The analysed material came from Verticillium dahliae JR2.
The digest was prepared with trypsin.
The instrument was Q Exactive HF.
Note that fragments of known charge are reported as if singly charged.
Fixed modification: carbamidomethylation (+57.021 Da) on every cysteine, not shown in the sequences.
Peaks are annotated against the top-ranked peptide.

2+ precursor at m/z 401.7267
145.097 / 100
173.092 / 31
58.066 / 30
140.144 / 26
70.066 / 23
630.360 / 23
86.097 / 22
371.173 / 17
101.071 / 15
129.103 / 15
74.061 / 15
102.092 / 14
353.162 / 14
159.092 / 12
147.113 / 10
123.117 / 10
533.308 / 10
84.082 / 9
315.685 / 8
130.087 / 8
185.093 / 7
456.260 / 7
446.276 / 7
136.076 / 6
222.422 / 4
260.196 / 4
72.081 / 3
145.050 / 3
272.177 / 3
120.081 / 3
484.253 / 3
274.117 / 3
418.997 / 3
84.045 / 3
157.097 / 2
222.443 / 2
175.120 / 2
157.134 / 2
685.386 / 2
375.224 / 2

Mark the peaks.
70.07 imm. P; 74.06 a1; 84.08 imm. K-17; 86.10 imm. L/I; 129.10 y1-18; 130.09 y1-17; 145.10 a2; 147.11 y1; 157.10 internal-PS-28; 159.09 imm. W; 173.09 b2; 185.09 internal-PS; 260.20 y2; 274.12 internal-SW; 315.69 y5^2; 353.16 internal-PSW-18; 371.17 internal-PSW; 446.28 y3; 484.25 internal-PSWL; 533.31 y4; 630.36 y5

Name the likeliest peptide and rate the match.
TAPSWLK
Probability: 99%
Alternative assignments: -

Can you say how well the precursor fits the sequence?
Calculated m/z 401.7265 implies an error of +0.4 ppm.

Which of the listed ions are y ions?
y1, y2, y3, y4 and y5.

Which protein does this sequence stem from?
Small ribosomal subunit protein uS15 N-terminal domain-containing protein (BJF96_g7501, A0A2J8EFI2), residues 21 to 27.